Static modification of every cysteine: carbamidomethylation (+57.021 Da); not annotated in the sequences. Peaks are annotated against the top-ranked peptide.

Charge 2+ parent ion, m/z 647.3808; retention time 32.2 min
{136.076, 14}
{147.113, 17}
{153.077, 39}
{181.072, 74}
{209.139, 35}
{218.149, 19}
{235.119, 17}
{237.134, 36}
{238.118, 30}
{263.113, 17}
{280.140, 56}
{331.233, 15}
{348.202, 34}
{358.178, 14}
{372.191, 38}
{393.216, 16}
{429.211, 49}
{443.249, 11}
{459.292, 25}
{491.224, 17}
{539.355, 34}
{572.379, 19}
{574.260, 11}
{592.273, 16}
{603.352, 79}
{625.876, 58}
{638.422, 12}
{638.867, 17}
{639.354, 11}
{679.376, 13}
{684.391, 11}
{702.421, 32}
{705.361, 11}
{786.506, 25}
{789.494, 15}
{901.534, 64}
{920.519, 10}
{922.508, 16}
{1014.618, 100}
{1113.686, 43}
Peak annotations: {"147.113": "y1+", "218.149": "y2+", "331.233": "y3+", "459.292": "y4+", "572.379": "y5+", "786.506": "y7+", "901.534": "y8+", "1014.618": "y9+", "1113.686": "y10+", "181.072": "b1+", "280.140": "b2+", "153.077": "a1+", "638.867": "p-NH3++", "443.249": "int(LDTL)"}
Match: [Carbamyl]-HVLDTLIQLAK (firm)
Modified residues: carbamylation on the N-terminus
Mass error: +1.4 ppm
Bond coverage: 9 of 10
Protein match: E3 ubiquitin-protein ligase HUWE1 (HUWE1, Q7Z6Z7)
Order not fixed by the main ion series: T5-L6

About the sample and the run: The sample was sourced from Homo sapiens. The sample: run type: fraction series; strain: HEK293; material: cells; fraction: 08. The proteins had been digested by trypsin. Fragmentation was carried out by HCD.